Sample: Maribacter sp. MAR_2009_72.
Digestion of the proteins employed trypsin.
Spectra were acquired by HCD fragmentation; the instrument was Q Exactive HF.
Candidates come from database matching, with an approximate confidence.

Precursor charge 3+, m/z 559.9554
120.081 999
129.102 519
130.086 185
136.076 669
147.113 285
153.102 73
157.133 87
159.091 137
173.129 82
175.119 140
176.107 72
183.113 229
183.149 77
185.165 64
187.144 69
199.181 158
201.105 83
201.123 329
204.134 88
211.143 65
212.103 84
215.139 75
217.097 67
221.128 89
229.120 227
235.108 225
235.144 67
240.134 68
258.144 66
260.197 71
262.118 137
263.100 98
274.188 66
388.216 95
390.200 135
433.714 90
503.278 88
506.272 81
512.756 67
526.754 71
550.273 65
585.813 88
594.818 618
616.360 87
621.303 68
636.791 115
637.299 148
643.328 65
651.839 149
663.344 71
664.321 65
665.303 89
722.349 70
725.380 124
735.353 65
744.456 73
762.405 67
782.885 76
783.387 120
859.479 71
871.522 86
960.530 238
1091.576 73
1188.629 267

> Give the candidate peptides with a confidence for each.
LDFNPMTDKLINEK
Probability: 0.99

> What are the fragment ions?
imm. F	120.081
y1-H2O	129.102
y1-NH3	130.086
y1	147.113
a2	201.123
internal NP	212.103
b2	229.120
internal DF-CO	235.108
y2-H2O	258.144
internal FN	262.118
internal DF	263.100
y3	390.200
y4	503.278
y10-H2O 2+	585.813
y10 2+	594.818
y5	616.360
y11-NH3 2+	643.328
y11 2+	651.839
y12 2+	725.380
y6	744.456
y13 2+	782.885
y13 2+ iso1	783.387
y7	859.479
y8	960.530
y9	1091.576
y10	1188.629

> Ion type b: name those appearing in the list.
b2.